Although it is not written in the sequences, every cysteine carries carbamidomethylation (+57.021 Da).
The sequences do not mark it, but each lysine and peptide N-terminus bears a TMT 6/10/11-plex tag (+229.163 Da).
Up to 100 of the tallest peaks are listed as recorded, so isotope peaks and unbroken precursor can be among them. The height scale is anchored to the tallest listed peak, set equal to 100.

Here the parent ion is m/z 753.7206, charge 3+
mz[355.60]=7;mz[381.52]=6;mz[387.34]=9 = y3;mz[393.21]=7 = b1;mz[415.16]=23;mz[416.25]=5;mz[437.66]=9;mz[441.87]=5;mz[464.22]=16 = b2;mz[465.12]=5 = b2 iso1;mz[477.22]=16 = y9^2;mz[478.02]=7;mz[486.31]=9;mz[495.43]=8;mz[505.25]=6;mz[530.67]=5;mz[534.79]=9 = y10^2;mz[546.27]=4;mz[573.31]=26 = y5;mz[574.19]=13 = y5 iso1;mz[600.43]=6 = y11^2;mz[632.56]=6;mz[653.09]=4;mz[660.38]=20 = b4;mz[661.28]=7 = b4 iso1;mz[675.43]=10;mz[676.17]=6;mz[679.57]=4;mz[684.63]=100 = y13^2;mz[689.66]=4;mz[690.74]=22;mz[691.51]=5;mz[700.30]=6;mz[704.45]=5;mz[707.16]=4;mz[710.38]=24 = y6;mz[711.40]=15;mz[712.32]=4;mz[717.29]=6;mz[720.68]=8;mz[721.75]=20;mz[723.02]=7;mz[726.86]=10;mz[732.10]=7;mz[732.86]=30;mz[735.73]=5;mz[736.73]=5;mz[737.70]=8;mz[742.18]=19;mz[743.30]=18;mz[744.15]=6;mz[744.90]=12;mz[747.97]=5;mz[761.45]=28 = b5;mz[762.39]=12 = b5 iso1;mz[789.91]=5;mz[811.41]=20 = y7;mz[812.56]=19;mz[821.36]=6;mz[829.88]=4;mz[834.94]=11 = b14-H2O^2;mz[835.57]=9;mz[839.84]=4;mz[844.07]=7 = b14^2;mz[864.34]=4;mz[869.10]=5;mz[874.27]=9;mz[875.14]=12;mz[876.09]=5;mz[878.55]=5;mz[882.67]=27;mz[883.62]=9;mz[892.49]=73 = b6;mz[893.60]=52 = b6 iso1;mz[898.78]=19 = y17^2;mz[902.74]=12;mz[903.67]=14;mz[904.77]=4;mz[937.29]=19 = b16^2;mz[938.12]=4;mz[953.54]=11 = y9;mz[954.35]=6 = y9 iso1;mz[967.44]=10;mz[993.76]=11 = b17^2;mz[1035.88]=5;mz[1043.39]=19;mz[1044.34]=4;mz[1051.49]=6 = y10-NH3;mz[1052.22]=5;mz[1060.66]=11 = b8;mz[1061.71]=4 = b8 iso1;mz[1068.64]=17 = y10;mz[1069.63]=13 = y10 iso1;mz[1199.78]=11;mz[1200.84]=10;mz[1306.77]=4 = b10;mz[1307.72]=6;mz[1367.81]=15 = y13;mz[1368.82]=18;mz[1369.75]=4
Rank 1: YAPVTMPAMDAATHGELVR (0.99)
Modified residues: only the fixed ones
Error: +0.4 ppm
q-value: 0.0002
Protein match: DNA double-strand break repair Rad50 ATPase (PAPYR_5885, A0ABQ8UKV2)
Protein positions: 10383-10401
Organism: Paratrimastix pyriformis
Measured neutral mass: 2258.140 Da

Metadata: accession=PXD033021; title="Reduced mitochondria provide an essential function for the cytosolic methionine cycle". The sample was taken from Paratrimastix pyriformis. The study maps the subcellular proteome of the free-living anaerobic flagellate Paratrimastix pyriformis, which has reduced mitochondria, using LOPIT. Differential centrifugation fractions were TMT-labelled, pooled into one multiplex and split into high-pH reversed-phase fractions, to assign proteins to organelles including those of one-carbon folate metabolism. enzyme=trypsin. Run on Orbitrap Fusion, fragmented with CID. Fragment m/z values are accurate only to about 0.5.